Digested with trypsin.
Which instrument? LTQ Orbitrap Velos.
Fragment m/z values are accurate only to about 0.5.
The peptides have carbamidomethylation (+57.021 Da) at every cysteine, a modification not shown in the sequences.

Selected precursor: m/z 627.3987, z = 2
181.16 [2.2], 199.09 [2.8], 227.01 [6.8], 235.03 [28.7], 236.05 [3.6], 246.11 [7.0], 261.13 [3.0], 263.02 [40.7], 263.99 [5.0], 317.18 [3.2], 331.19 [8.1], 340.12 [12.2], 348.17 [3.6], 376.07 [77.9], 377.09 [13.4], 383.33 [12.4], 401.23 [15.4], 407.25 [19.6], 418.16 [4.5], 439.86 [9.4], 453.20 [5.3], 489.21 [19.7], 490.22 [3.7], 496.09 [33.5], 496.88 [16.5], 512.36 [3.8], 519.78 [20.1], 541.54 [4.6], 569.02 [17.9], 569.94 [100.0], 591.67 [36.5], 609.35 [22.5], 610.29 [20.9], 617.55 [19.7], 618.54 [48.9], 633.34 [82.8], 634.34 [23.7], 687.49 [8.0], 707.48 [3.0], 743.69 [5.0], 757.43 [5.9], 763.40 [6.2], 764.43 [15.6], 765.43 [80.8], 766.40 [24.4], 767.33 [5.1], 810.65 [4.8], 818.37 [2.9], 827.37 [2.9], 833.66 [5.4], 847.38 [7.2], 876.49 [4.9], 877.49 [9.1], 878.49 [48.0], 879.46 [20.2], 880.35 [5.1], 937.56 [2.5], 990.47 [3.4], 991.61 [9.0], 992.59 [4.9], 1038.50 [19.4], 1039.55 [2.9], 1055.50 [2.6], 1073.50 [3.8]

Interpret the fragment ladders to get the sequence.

Precursor at m/z 627.3987 and 2+, hence neutral mass 1252.783 Da.

y series read C-terminus first; origin at water plus a proton (19.018):
y 181.16: +162.14 = an unresolved gap
y 407.25: +226.09 = maybe E + P, or L/I + L/I; order not shown
y 633.34: +226.09 = maybe E + P, or L/I + L/I; order not shown
y 765.43: +132.09 = an unresolved gap
y 878.49: +113.06 = L/I
y 991.61: +113.12 = L/I
Subtracting the last y ion from MH+: 262.18 = maybe D + F, or D + M(+15.99), or M + M, or V + Y; order not shown

b ladder, starting at 1.007 for a proton, read from the N-terminus:
b2 263.02: +262.01 = maybe D + F, or D + M(+15.99), or M + M, or V + Y; order not shown
b3 376.07: +113.05 = L/I
b4 489.21: +113.14 = L/I
b 847.38: +358.17 = an unresolved gap
b 1073.50: +226.12 = maybe E + P, or L/I + L/I; order not shown
Remaining mass between the last b ion and MH+ - H2O: 162.28 = an unresolved gap

Reading, N- to C-terminus: <gap 262.01>LL<gap 132.09><gap 226.09><gap 226.12><gap 162.14> (unresolved stretches are given as masses). Any L could be I.

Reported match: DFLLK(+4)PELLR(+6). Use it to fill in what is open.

The gap of 262.01 is DF, calculated 262.095.
The gap of 132.09 is K(+4), calculated 132.120.
The gap of 226.09 is PE, calculated 226.095.
The gap of 226.12 is LL, calculated 226.168.
The gap of 162.14 is R(+6), calculated 162.121.
Peptide mass: 1252.779 Da (calculated).

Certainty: firm, 99%
Fragment ions: 181.16 = y1; 407.25 = y3; 633.34 = y5; 317.18 = y5^2+; 765.43 = y6; 383.33 = y6^2+; 878.49 = y7; 439.86 = y7^2+; 991.61 = y8; 496.09 = y8^2+; 569.94 = y9^2+; 263.02 = b2; 376.07 = b3; 489.21 = b4; 847.38 = b7; 1073.50 = b9; 1055.50 = b9-H2O; 235.03 = a2; 348.17 = a3; 618.54 = parent-H2O^2+; 377.09 = b3 13C; 490.22 = b4 13C; 634.34 = y5 13C; 766.40 = y6 13C; 879.46 = y7 13C; 992.59 = y8 13C